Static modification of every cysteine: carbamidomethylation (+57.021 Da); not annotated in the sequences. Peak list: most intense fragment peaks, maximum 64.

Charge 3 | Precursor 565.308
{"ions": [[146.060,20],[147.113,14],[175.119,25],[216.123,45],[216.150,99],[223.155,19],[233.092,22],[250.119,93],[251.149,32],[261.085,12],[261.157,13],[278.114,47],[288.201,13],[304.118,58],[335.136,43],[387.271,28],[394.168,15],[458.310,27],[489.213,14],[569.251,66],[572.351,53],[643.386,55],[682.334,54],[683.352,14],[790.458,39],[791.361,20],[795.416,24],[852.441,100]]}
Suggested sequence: FPAMSLSGLFANAVLR
Posterior probability: 0.99
Next best: n/a
Modifications: none; Formula: C78H124N20O20S; Monoisotopic mass: 1692.9021 Da; Share of listed intensity explained: 24%; Order taken from the database: F1-G8
Marked peaks: 175.12 y1, 288.20 y2, 387.27 y3, 458.31 y4, 572.35 y5, 643.39 y6, 790.46 y7, 791.36 b8
Probable co-eluting peptide: NYGLLSCFR (2+, m/z 565.28): 278.11 b2, 335.14 b3, 569.25 y4, 682.33 y5, 795.42 y6, 852.44 y7

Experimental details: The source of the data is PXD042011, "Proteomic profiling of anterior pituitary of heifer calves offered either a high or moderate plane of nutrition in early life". The sample under study is from Bos taurus. Recorded for this sample: material: anterior pituitary; time: 21 weeks of age. Proteins were cut into peptides with trypsin. Spectra from Q Exactive HF, fragmentation method HCD.